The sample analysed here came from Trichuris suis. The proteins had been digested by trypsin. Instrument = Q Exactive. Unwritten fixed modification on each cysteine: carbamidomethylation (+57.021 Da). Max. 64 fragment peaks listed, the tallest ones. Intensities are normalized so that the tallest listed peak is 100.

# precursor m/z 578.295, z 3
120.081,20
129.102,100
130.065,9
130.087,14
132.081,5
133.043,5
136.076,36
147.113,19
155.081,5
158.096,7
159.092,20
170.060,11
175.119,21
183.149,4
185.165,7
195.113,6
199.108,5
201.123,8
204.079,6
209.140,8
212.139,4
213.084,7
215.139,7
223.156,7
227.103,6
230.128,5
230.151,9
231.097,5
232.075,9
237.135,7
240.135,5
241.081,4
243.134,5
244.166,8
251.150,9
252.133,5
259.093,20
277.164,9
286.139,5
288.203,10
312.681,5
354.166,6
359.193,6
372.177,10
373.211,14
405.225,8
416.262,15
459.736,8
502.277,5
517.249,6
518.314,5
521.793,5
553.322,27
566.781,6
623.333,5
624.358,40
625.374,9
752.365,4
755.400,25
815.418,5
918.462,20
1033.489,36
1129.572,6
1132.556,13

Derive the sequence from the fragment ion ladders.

A neutral mass of 1731.863 Da follows from the precursor at m/z 578.295 with charge 3+.

y series, reading in from the C-terminus, initial value water plus a proton (19.018):
y1 175.119: +156.101 = R
y2 288.203: +113.084 = L/I
y3 416.262: +128.059 = Q
y4 553.322: +137.060 = H
y5 624.358: +71.036 = A
y6 755.400: +131.042 = M
y7 918.462: +163.062 = Y
y8 1033.489: +115.027 = D
y9 1132.556: +99.067 = V
Difference between MH+ and the last y ion: 600.31 = an unread stretch

b ladder, starting at 1.007 for a proton, read from the N-terminus:
b2 230.151: +229.144 = maybe K + T; order not shown
b3 359.193: +129.042 = E
b(n) 815.418: +456.225 = an unread stretch

From b 359.193, y 1132.556 and the neutral mass: 242.13 = maybe E + L/I, or K + N; order not shown

So far the sequence reads <229.144>E<242.13>VDYMAHQLR, with masses in place of the unread parts. Read L as L or I.

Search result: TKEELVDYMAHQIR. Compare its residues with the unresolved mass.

TK weighs 229.143, for the gap of 229.144.
EL weighs 242.127, for the gap of 242.13.
The peptide's calculated mass is 1731.861 Da.

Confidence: very high, 99%
Interpreted peaks: y1 = 175.12, y2 = 288.20, y3 = 416.26, y4 = 553.32, y4(2+) = 277.16, y5 = 624.36, y5(2+) = 312.68, y6 = 755.40, y7 = 918.46, y7(2+) = 459.74, y8 = 1033.49, y8(2+) = 517.25, y9 = 1132.56, y9(2+) = 566.78, y12(2+) = 752.37, b2 = 230.15, b3 = 359.19, b7 = 815.42, b2-H2O = 212.14, int(EL-CO) = 215.14, int(EE-CO) = 231.10, int(EE-H2O) = 241.08, int(EL) = 243.13, int(EE) = 259.09, int(EEL-H2O) = 354.17, int(EEL) = 372.18, immonium Y = 136.08